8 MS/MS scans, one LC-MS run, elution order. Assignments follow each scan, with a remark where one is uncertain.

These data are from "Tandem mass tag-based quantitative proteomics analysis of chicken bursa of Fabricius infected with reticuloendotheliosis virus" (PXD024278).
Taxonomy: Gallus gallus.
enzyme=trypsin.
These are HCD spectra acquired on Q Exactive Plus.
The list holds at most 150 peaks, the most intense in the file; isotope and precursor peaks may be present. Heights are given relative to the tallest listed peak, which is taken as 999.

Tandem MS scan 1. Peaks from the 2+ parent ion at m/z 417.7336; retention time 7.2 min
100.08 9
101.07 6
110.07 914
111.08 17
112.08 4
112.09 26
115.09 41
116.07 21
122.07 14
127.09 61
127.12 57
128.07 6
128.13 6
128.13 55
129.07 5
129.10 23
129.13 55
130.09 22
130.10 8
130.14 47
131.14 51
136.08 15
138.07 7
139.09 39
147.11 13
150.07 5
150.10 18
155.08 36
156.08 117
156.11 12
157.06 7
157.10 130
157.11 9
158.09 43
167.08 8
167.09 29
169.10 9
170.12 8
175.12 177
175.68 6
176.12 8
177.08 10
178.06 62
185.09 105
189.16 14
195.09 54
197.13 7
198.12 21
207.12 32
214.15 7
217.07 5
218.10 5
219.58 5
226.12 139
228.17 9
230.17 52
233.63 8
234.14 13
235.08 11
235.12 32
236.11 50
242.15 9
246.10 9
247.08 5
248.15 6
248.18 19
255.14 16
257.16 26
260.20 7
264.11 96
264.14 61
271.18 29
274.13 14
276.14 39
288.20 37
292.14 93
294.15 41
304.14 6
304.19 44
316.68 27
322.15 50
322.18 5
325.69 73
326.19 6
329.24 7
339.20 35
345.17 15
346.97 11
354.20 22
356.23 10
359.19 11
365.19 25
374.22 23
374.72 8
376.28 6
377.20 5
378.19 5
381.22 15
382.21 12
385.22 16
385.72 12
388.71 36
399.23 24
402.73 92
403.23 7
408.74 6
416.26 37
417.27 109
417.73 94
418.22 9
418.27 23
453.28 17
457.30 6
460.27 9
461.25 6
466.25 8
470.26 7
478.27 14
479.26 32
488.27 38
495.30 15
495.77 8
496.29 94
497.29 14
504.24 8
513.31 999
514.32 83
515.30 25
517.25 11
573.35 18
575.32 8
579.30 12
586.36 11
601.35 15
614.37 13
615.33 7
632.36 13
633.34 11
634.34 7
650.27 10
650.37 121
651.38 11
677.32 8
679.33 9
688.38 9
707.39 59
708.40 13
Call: no confident match

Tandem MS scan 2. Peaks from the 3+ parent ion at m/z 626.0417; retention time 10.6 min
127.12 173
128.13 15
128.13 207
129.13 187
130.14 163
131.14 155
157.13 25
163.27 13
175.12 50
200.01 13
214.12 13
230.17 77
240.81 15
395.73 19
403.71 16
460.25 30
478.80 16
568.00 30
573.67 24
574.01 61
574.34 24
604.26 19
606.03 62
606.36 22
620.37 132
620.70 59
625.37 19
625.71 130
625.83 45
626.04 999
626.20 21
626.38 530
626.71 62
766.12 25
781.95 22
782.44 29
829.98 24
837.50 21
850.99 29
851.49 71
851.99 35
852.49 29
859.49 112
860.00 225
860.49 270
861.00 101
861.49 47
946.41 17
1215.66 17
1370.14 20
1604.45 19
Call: unassigned

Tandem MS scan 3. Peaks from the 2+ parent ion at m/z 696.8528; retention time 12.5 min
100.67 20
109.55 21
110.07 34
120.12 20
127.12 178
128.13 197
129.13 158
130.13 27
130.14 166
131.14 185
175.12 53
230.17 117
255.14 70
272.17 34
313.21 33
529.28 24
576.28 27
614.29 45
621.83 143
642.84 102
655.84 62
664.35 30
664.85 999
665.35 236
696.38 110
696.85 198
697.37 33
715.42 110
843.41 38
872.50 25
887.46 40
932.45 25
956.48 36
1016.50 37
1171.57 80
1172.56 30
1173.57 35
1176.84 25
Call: (+229.16)-M(+15.99)EGDTGALTPR
Estimated confidence: 0.90
PTMs: a TMT 6/10/11-plex tag on the N-terminus and oxidation on M1
Calculated mass: 1391.6918 Da
Precursor error: -0.5 ppm
Bonds covered: 5 of 10
Protein's organism: Gallus gallus
Peak annotations: reporter ion (127.12), reporter ion (128.13), reporter ion (129.13), reporter ion (130.13), reporter ion (130.14), reporter ion (131.14), y1 (175.12), cleaved tag (230.17), y2-NH3 (255.14), y2 (272.17), precursor-CH4SO 2+ (664.85), precursor-CH4SO 2+ 13C (665.35), precursor 2+ (696.85), y7 (715.42), y9 (887.46), b8-CH4SO (956.48), y10 (1016.50)

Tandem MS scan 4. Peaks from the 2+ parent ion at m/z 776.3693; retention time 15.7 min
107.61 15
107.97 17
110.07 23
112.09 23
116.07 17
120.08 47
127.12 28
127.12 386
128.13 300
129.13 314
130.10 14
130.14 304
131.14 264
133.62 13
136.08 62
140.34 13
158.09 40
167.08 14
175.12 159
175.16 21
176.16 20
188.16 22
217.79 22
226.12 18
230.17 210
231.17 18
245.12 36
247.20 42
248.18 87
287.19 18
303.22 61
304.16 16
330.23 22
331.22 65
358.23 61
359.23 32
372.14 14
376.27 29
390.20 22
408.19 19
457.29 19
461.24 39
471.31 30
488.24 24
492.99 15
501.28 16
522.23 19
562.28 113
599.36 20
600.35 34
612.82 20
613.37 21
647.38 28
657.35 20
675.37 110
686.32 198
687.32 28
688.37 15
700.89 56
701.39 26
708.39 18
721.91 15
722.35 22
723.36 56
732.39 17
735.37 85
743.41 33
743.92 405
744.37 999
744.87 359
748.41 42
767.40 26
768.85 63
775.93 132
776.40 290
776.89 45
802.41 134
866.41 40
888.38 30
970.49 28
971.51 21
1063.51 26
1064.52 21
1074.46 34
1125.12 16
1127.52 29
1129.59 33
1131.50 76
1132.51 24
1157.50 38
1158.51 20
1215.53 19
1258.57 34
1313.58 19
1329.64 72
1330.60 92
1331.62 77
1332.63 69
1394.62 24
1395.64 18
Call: (+229.16)-TM(+15.99)SVSDFNYSR
Estimated confidence: 0.70
Peak annotations: imm(R-NH3) (112.09), imm(F) (120.08), reporter ion (127.12), reporter ion (128.13), reporter ion (129.13), reporter ion (130.14), reporter ion (131.14), imm(Y) (136.08), y1-NH3 (158.09), y1 (175.12), cleaved tag (230.17), cleaved tag 13C (231.17), y2-NH3 (245.12), a1 (303.22), b1 (331.22), y3-NH3 (408.19), b3-CH4SO (501.28), y4-NH3 (522.23), b4-CH4SO (600.35), y5 (686.32), precursor-CH4SO 2+ (744.37), precursor-CH4SO 2+ 13C (744.87), b6-CH4SO (802.41), b6 (866.41), y7 (888.38), b8-CH4SO (1063.51), b8-CH4SO 13C (1064.52), y9 (1074.46), b8 (1127.52)

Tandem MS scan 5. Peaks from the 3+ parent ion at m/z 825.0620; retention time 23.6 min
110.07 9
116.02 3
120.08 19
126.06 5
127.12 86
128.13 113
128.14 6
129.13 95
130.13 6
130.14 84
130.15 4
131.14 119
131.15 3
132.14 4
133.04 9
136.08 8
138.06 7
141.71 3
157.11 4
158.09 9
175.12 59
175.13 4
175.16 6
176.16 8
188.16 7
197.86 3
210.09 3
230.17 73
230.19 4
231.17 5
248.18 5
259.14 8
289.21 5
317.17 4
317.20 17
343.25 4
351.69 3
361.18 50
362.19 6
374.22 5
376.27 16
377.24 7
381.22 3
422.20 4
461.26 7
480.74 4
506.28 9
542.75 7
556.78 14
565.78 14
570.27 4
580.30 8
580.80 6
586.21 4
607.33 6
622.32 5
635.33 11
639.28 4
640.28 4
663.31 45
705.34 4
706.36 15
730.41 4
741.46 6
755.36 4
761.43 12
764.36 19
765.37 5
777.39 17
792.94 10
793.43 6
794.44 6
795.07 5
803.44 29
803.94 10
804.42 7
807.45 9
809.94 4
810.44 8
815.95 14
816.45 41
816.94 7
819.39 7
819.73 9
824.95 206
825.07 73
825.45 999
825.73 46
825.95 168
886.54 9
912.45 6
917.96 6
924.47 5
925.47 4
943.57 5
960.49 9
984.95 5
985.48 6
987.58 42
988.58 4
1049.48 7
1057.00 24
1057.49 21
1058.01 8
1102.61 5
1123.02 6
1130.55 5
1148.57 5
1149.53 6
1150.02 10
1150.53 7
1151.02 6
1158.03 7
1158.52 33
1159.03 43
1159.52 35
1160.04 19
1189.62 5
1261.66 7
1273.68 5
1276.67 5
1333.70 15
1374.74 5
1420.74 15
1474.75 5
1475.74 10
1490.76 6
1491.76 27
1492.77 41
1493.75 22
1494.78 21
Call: (+229.16)-FEEAAFTC(+57.02)EYK(+229.16)YDGER
Estimated confidence: 0.90
PTMs: a TMT 6/10/11-plex tag on the N-terminus, carbamidomethylation on C8 and a TMT 6/10/11-plex tag on K11
Calculated mass: 2472.1673 Da
Precursor error: -1.3 ppm
Bonds covered: 10 of 15
Protein's organism: Gallus gallus
Peak annotations: imm(F) (120.08), reporter ion (127.12), reporter ion (128.13), reporter ion (129.13), reporter ion (130.13), reporter ion (130.14), reporter ion (131.14), reporter ion (131.15), reporter ion 13C (132.14), imm(C(cam)) (133.04), imm(Y) (136.08), y1-H2O (157.11), y1-NH3 (158.09), y1 (175.12), cleaved tag (230.17), cleaved tag 13C (231.17), y3 (361.18), y3 13C (362.19), b1 (377.24), b2 (506.28), y7 2+ (580.30), y7 2+ 13C (580.80), a3 (607.33), b3 (635.33), y5 (639.28), b4 (706.36), b5 (777.39), precursor-NH3 3+ (819.39), precursor-NH3 3+ 13C (819.73), b11 2+ (917.96), b6 (924.47), b6 13C (925.47), b13 2+ (1057.00), b13 2+ 13C (1057.49), b15 2+ (1150.02), b15 2+ 13C (1150.53), b15 2+ 13C2 (1151.02)
Further peaks fit a co-eluting peptide: (+229.16)-SGSSDTPVTSLLTR [z=2] - b2 (374.22), b3 (461.26), b5 (663.31), b6 (764.36), y8 (886.54), b8 (960.49), y9 (987.58), y10 (1102.61), y12 (1276.67), y13 (1333.70), b12 (1374.74)

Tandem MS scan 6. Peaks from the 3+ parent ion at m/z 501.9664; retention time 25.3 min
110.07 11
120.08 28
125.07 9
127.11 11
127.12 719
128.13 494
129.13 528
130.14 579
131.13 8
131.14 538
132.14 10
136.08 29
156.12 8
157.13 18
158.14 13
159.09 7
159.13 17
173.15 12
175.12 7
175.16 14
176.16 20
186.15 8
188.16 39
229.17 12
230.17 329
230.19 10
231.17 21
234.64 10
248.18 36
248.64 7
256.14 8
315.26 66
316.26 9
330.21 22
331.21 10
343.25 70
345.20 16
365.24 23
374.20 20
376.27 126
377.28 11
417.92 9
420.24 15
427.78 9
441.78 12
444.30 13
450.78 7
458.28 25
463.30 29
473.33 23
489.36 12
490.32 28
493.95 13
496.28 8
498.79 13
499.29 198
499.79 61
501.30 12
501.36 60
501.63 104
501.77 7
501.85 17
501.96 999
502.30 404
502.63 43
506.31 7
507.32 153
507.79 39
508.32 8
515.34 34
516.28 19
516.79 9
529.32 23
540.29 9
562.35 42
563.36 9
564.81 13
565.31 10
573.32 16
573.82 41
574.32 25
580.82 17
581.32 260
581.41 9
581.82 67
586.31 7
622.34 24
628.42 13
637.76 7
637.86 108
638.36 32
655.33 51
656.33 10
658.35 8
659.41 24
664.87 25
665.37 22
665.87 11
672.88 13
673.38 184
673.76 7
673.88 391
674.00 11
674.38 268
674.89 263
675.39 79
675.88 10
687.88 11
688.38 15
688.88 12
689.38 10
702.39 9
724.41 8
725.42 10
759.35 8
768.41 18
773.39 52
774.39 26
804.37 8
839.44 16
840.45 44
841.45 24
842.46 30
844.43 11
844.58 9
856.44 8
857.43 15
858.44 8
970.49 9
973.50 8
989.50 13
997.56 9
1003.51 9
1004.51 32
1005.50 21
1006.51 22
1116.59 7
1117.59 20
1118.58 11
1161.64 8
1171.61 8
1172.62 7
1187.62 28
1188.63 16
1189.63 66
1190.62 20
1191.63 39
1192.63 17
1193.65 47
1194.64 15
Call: no peptide assigned

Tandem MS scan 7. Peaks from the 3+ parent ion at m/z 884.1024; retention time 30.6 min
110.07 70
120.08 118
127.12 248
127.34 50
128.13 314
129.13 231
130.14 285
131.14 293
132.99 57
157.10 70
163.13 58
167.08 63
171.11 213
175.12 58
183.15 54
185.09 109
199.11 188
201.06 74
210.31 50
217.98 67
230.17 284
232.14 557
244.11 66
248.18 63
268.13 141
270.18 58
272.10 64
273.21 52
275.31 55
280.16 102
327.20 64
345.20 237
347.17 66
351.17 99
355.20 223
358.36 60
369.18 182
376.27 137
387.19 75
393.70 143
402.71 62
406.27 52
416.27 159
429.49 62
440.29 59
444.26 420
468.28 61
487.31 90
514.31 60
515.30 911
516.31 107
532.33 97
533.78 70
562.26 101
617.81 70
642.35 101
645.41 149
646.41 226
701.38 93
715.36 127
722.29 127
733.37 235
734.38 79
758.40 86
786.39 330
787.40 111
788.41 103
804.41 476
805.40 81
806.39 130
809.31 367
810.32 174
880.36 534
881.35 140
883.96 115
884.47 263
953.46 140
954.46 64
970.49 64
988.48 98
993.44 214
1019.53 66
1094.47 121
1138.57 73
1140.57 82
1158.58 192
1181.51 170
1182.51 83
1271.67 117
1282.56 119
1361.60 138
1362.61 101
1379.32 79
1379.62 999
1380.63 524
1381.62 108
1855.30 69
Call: none found

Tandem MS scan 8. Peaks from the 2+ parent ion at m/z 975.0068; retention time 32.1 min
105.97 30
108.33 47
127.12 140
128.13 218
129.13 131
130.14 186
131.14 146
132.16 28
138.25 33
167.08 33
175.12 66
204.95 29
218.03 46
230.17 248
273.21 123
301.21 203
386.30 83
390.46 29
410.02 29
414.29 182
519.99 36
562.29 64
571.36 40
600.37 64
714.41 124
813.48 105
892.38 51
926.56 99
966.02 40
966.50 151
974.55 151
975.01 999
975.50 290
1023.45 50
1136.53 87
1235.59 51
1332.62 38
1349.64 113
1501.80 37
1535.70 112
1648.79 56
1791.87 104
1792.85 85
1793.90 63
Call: unknown